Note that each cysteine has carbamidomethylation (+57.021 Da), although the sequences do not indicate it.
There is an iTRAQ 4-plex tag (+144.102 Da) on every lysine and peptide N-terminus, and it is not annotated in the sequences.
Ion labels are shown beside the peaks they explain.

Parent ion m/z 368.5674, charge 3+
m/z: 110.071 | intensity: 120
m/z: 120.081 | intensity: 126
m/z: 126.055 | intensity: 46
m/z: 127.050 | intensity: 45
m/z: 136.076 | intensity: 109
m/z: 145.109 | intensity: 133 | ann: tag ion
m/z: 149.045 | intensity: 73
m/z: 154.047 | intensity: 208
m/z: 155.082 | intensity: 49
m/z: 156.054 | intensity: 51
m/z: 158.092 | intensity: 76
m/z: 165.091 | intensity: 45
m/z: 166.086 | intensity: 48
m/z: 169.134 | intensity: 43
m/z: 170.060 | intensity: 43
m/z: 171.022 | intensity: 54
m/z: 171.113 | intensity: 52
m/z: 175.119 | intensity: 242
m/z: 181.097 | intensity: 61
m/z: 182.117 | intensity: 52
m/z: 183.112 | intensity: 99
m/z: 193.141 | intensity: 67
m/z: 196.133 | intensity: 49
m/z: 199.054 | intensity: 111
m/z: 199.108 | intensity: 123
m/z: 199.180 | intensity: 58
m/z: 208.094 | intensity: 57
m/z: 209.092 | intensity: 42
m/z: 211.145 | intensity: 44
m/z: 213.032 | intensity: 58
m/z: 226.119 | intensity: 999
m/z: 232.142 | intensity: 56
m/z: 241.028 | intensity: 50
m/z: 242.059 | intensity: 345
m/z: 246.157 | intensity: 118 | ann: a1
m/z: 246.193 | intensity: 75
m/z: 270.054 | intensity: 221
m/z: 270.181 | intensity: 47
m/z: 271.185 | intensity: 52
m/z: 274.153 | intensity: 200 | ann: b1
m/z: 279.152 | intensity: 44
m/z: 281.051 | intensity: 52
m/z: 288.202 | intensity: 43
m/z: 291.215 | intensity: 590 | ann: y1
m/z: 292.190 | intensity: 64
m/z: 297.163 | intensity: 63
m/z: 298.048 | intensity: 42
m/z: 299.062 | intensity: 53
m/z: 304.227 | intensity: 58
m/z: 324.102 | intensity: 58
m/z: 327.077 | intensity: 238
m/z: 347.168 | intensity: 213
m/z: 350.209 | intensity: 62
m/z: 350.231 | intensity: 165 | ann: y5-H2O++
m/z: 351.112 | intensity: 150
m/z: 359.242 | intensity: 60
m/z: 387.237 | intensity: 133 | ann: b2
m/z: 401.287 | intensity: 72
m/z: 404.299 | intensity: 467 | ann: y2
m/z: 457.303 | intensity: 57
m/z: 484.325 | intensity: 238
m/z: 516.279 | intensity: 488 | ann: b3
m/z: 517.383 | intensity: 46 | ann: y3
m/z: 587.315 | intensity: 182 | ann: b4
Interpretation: ELEALLK
Estimated confidence: very likely, 95%
Also possible: none close
Modified residues: only the fixed ones
Chemical formula: C45[13C]6H90N10[15N]2O14
Theoretical neutral mass: 1102.6841 Da
Error: -3.4 ppm
Bonds covered: 6 of 6
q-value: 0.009
Stretches of unproven order: none

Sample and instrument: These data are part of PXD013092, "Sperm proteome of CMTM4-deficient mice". The sample derives from Mus musculus. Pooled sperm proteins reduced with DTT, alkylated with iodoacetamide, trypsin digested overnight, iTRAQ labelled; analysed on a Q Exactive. The sample: material: sperm; itraq mix: Cmtm4 knockout and wild type. The protein sample was treated with trypsin for digestion. Measurements were performed with Q Exactive as the instrument.